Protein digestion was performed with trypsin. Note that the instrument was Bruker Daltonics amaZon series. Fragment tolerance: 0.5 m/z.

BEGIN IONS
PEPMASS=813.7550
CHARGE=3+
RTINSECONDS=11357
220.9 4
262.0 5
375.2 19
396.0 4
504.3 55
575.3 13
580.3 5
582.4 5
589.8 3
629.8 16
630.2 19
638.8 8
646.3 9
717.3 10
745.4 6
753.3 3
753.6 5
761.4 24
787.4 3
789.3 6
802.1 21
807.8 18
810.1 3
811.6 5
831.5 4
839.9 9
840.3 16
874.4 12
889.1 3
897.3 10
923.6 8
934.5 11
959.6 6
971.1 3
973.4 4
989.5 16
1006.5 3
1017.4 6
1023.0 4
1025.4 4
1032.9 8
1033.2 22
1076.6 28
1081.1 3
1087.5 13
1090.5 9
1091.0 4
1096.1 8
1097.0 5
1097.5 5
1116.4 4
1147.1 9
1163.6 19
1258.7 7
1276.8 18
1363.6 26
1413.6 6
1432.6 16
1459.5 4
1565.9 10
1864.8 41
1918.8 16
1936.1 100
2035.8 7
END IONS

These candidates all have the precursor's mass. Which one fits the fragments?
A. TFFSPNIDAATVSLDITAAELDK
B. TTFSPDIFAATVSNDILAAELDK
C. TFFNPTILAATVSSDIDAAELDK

Option C: TFFNPTILAATVSSDIDAAELDK. Matched b and y fragment ions: 12 for A, 9 for B and 22 for C.

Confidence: 99%
Peak assignments:
262.0,y2
375.2,y3
504.3,y4
575.3,y5
646.3,y6
761.4,y7
874.4,y8
989.5,y9
1163.6,y11
582.4,y11++
753.6,y15++
810.1,y16++
1096.1,y21++
934.5,b8
1276.8,b12
638.8,b12++
1565.9,b15
840.3,b16++
897.3,b17++
1864.8,b18
1936.1,b19
1033.2,b20++
1147.1,b22++
580.3,b11-H2O++
1258.7,b12-H2O
629.8,b12-H2O++
959.6,b19-H2O++
1076.6,b10 or y10
1087.5,y21-NH3++ or y21-H2O++
1363.6,y13 or b13
807.8,precursor-H2O+++